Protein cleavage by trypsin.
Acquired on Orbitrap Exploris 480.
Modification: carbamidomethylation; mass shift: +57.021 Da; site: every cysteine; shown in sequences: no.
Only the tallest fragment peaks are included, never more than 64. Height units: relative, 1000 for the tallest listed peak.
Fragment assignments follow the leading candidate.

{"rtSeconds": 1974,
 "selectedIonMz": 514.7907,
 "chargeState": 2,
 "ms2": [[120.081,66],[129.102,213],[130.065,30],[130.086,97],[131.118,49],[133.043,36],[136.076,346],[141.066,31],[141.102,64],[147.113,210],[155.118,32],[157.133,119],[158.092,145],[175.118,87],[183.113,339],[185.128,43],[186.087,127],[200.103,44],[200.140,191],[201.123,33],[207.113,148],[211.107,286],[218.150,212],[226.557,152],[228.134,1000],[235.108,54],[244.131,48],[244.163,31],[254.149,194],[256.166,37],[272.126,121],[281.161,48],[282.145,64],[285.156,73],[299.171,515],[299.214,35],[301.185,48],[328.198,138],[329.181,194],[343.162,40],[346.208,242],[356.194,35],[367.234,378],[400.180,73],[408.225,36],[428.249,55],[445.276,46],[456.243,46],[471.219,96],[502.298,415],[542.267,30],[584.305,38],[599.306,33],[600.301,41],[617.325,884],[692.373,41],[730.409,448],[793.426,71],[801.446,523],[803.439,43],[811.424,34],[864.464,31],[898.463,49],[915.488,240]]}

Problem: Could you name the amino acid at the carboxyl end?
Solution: It is lysine (K).

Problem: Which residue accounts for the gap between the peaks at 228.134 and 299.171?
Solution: The difference is 71.037, which corresponds to alanine (A), residue mass 71.037.

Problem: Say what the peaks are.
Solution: {"129.102": "y1-H2O", "130.086": "y1-NH3", "147.113": "y1", "157.133": "internal AI-CO", "158.092": "internal NA-CO", "185.128": "internal AI", "186.087": "internal NA", "200.103": "internal QA", "200.140": "a2", "201.123": "y2-NH3", "211.107": "b2-NH3", "218.150": "y2", "228.134": "b2", "272.126": "internal DGV", "281.161": "b3-H2O", "282.145": "b3-NH3", "285.156": "internal GVQ", "299.171": "b3", "328.198": "y3-H2O", "329.181": "y3-NH3", "346.208": "y3", "356.194": "internal GVQA", "400.180": "internal DGVQ", "428.249": "y4-NH3", "445.276": "y4", "502.298": "y5", "584.305": "b6", "600.301": "y6-NH3", "617.325": "y6", "730.409": "y7", "793.426": "b8-H2O", "801.446": "y8", "811.424": "b8", "864.464": "b9-H2O", "898.463": "y9-NH3", "915.488": "y9"}

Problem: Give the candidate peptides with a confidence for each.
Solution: LNAIDGVQAK [very high]

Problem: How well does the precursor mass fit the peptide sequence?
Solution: Theory gives m/z 514.7904; the error is then +0.6 ppm.

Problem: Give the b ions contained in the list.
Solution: b2, b3, b6 and b8.